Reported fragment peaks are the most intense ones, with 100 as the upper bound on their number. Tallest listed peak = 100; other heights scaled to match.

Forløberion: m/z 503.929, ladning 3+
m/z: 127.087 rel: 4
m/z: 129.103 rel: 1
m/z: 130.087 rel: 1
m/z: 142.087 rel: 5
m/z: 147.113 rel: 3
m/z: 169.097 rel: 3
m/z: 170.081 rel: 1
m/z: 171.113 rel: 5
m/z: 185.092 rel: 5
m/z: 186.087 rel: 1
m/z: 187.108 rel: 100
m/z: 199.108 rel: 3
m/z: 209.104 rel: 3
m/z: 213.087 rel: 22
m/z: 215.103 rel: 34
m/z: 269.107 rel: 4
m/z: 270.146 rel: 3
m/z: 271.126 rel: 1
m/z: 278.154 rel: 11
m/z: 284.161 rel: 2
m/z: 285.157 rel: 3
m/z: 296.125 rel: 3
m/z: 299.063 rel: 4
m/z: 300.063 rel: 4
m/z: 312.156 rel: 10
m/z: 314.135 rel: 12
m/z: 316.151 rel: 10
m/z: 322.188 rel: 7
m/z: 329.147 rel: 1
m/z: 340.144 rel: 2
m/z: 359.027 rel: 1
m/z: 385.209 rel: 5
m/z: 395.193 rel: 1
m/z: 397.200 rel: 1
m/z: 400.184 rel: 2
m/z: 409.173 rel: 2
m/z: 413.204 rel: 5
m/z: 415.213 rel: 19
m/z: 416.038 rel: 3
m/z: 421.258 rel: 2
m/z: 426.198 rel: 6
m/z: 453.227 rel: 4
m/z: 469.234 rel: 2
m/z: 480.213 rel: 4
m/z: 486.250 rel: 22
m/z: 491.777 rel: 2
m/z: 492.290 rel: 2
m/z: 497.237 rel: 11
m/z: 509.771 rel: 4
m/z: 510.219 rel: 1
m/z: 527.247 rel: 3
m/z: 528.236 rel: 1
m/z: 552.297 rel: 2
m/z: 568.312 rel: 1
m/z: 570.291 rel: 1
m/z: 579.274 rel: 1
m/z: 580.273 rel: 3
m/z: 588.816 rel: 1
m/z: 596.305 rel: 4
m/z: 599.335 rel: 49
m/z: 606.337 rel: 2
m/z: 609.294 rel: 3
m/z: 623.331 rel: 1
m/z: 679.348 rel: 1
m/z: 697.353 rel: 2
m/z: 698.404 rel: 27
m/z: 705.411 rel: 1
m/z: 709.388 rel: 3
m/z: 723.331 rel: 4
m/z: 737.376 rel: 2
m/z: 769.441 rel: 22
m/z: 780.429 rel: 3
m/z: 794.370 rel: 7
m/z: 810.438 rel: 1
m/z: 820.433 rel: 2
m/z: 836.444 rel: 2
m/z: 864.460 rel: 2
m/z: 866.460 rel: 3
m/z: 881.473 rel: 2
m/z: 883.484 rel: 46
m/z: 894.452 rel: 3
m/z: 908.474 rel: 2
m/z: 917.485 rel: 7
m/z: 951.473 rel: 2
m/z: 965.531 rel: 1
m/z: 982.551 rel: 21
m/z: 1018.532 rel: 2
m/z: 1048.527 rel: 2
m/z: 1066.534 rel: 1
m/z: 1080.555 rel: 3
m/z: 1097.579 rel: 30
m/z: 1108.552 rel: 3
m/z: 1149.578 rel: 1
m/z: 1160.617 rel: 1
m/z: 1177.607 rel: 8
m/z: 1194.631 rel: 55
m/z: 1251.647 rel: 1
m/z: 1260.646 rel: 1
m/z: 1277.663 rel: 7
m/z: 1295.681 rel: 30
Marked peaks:
147.113 → y1
278.154 → y2
415.213 → y3
486.250 → y4
599.335 → y5
698.404 → y6
769.441 → y7
883.484 → y8
982.551 → y9
491.777 → y9(2+)
1097.579 → y10
1194.631 → y11
1295.681 → y12
215.103 → b2
316.151 → b3
413.204 → b4
528.236 → b5
129.103 → y1-18
130.087 → y1-17
397.200 → y3-18
866.460 → y8-17
965.531 → y9-17
1080.555 → y10-17
1177.607 → y11-17
588.816 → y11-18(2+)
1277.663 → y12-18
395.193 → b4-18
510.219 → b5-18
609.294 → b6-18
723.331 → b7-18
794.370 → b8-18
187.108 → a2
385.209 → a4
171.113 → int AV
185.092 → int PD-28
186.087 → int NA
199.108 → int TP
209.104 → int AH
213.087 → int PD
269.107 → int HM
285.157 → int VNA
296.125 → int TPD-18
312.156 → int PDV
314.135 → int TPD
322.188 → int LAH
329.147 → int DVN
340.144 → int AHM
400.184 → int DVNA
421.258 → int VLAH
426.198 → int PDVN
453.227 → int LAHM
497.237 → int PDVNA
596.305 → int PDVNAV
Shortlist:
* DVTPDVNAVLAHMK - confident
Modified residues: none | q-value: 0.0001 | Neutral mass: 1508.765 Da | Residues whose order the peaks leave open: D1-V2

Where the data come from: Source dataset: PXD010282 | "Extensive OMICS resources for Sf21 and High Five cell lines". Species in the dataset: Spodoptera frugiperda and Trichoplusia ni. Sample details: strain: High Five; material: cells; extract: tryptic peptides, high pH reversed-phase prefractionated; method: MaxQuant Andromeda peak list, HCD FTMS. Digestion protease: trypsin. Fragment peaks have been charge-reduced to 1+ wherever their charge could be determined.